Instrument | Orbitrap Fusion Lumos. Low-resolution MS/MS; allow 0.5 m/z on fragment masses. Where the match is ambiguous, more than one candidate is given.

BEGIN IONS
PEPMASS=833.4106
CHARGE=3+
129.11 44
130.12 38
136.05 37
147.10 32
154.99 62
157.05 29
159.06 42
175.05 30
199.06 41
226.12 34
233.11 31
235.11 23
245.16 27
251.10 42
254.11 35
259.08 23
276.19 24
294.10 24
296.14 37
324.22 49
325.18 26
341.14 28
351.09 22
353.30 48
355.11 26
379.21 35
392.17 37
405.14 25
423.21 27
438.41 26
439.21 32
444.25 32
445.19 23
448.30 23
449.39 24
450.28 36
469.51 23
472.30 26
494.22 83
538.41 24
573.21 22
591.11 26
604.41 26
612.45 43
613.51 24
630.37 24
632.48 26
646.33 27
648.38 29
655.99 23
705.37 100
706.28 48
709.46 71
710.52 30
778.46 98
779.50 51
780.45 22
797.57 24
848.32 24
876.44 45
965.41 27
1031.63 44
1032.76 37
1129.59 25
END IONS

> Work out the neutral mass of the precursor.
2497.210 Da, obtained as 3 × (m/z − 1.00728).

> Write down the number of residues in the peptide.
Peptide length = 24 residues.

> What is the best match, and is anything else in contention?
HWVAPGGPYSSETPGVPS(ph)PIAALK
Confidence in the match: high, 98%
Also possible: none

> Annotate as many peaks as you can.
b7	705.37
y8-H3PO4	778.46
b4	494.22
b2	324.22
b7 iso1	706.28
b7++	353.30
y8	876.44
y11-H3PO4	1031.63
y1-H2O	129.11
y6	612.45
imm. W	159.06
imm. Y	136.05
a2 or b5++	296.14
y1	147.10
b6	648.38
b9	965.41
b3	423.21
y11	1129.59
b3-H2O	405.14
b6-H2O	630.37
b5-H2O	573.21

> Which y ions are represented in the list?
y1, y6, y8 and y11.

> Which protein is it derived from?
Interferon regulatory factor 2-binding protein 1 (Irf2bp1, Q8R3Y8), residues 404 to 427.

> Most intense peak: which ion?
That's b7 at m/z 705.37, in other words the first 7 residues (HWVAPGG), charge 1+.

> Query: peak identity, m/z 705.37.
The signal at m/z 705.37 is annotated b7: the first 7 residues (HWVAPGG), charge 1+.